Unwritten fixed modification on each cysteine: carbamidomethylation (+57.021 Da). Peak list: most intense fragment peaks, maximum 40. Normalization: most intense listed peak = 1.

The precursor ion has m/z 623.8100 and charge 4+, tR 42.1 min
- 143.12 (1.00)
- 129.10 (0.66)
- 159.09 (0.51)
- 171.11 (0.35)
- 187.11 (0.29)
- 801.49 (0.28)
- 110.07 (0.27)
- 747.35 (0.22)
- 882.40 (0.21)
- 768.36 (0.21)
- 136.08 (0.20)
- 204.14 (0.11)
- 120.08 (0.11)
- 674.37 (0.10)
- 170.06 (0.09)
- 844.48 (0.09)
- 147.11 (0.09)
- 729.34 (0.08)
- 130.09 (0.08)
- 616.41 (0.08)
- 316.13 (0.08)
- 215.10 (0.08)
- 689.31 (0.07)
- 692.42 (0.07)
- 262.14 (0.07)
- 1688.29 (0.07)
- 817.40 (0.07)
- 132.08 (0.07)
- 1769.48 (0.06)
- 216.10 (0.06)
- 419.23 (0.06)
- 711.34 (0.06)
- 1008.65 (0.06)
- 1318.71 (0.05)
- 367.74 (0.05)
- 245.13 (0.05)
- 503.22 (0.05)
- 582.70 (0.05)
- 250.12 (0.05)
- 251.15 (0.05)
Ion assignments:
y1 +K: 147.11
y2 +G: 204.14
y4 +SQ: 419.23
y6 +EY: 711.34
y7 +G: 768.36
y8 +N: 882.40
y14++: 817.40
b2 +AV: 171.11
y1-H2O: 129.10
y1-NH3: 130.09
y2-NH3: 187.11
a2: 143.12
SQ internal: 216.10
MI internal: 245.13
LH internal: 251.15
WE internal: 316.13
imm. H: 110.07
imm. Y: 136.08
imm. W: 159.09
Rank 1: AVWEKNMKMIELHNGEYSQGK
Reliability: 0.90
Formula: C109H170N30O33S2 | Mass error: +4.8 ppm | Cleavages seen: 8 of 20 | Protein match: Cathepsin L2 (CTSV, O60911) | Protein positions: 50-70 | Species: Homo sapiens

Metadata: Sample: Homo sapiens. The digest was prepared with trypsin. The experiment used HCD for fragmentation.